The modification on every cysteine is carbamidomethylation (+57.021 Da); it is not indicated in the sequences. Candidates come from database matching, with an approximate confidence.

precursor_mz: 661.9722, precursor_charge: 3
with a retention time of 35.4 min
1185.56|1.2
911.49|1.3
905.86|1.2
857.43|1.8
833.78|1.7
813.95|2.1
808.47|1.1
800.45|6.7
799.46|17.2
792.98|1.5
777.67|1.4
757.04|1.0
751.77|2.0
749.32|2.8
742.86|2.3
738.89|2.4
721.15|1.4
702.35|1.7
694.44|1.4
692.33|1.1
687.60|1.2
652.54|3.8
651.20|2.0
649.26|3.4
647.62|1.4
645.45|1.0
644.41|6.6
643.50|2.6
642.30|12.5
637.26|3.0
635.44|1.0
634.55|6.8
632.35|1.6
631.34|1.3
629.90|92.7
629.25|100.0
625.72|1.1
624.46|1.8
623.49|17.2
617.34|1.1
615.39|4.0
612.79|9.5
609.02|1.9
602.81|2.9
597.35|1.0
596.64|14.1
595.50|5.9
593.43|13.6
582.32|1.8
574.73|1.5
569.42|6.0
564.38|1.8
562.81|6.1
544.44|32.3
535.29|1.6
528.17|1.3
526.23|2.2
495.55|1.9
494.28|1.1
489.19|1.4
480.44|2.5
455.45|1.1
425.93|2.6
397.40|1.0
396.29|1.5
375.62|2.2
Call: AERS[+79.9663]RS[+79.9663]PLQPTSEIPR 0.99
Molecular formula: C76H132N26O32P2
Calculated monoisotopic mass: 1982.8976 Da
Share of listed intensity explained: 42%
Bonds covered: 3 of 15
From protein: E3 ubiquitin-protein ligase RLIM (Rlim, Q9WTV7)
Position in protein: 224-239
Protein's organism: Mus musculus
Observed mass: 1982.895 Da
Stretches of unproven order: A1-E2, R3-S6, P7-Q9, P10-R16
Peak assignments:
629.25,p-H3PO4³⁺
544.44,b9-H3PO4²⁺
799.46,y7
593.43,b9²⁺
569.42,y10²⁺
595.50,y14³⁺
749.32,b6-H3PO4
480.44,b8-H3PO4²⁺
751.77,b13-H3PO4²⁺

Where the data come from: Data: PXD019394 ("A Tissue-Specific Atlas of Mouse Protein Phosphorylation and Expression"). The origin of the sample is Mus musculus. The sample: run type: fraction series; material: testis; extract: phosphopeptides, SCX-IMAC enrichment; fraction: 10. Peptides were produced with trypsin as the protease. The measurements used LTQ Orbitrap as the mass spectrometer and CID for fragmentation. Expect fragment mass errors of up to 0.5 m/z.